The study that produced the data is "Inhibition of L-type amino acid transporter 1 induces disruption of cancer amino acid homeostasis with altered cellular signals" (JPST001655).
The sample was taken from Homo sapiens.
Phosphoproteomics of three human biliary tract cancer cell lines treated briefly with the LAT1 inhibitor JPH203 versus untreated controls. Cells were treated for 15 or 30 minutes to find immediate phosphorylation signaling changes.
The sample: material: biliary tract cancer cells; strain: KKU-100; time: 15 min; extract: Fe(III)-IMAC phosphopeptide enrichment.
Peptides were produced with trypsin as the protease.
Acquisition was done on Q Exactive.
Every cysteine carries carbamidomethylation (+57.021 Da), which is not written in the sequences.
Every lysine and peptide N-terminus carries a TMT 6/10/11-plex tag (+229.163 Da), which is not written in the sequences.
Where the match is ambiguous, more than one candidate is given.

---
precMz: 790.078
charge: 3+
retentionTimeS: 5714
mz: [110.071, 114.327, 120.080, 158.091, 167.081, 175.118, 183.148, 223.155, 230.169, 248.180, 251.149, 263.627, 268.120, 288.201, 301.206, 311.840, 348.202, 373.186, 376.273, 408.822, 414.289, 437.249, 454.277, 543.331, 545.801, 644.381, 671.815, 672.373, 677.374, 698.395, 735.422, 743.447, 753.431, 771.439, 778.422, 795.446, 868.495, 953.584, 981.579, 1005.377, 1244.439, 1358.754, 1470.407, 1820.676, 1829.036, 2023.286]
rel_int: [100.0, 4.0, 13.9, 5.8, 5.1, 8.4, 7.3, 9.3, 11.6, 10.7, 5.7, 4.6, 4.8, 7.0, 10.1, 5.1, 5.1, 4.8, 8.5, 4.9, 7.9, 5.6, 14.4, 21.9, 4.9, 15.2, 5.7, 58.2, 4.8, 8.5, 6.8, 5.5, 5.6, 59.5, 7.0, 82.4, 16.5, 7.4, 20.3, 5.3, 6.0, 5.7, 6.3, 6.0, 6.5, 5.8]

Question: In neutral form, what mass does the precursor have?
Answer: A neutral mass of 2367.212 Da follows from (m/z − 1.00728) × 3.

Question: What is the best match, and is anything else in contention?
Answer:
* ALEEVPIHIEDPPFPS[Phospho]LR (almost certain)

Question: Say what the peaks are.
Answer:
mz,ion
110.071,immonium H
120.080,immonium F
158.091,y1-NH3
175.118,y1
223.155,internal IH-CO
230.169,whole tag
251.149,internal IH
288.201,y2
301.206,b1
348.202,internal PIH
414.289,b2
454.277,y4-H3PO4
543.331,b3
644.381,a4
672.373,b4
698.395,y6-H3PO4
743.447,a5
753.431,b5-H2O
771.439,b5
795.446,y7-H3PO4
868.495,b6
953.584,a7
981.579,b7

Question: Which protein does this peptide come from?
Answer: F-actin-uncapping protein LRRC16A (CARMIL1, Q5VZK9), residues 945 to 962.

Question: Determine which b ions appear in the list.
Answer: b1, b2, b3, b4, b5, b6 and b7.

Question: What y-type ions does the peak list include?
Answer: y1 and y2.